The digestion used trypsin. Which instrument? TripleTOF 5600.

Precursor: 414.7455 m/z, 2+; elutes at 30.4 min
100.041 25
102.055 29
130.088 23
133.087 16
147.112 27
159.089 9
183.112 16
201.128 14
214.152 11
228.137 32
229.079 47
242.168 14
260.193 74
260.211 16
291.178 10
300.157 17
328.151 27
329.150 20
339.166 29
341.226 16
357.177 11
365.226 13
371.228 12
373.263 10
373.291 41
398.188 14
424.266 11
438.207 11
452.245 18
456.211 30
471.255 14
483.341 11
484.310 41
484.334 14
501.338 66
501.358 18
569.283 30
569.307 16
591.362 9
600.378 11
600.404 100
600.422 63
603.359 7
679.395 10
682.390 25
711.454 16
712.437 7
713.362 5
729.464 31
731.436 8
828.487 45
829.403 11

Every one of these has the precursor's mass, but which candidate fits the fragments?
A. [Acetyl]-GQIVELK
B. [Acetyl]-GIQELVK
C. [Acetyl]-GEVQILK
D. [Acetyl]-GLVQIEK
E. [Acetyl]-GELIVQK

C fits best.

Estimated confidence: very strong
Fragment assignments: 100.041 -> b1 | 102.055 -> Imm-E | 130.088 -> y1-NH3 | 147.112 -> y1 | 229.079 -> b2 | 260.193 -> y2 | 300.157 -> a3 | 328.151 -> b3 | 339.166 -> internal EVQ-H2O | 357.177 -> internal EVQ | 365.226 -> y6++ | 456.211 -> b4 | 484.310 -> y4-NH3 | 501.338 -> y4 | 569.283 -> b5 | 600.404 -> y5 | 682.390 -> b6 | 711.454 -> y6-H2O | 712.437 -> y6-NH3 | 729.464 -> y6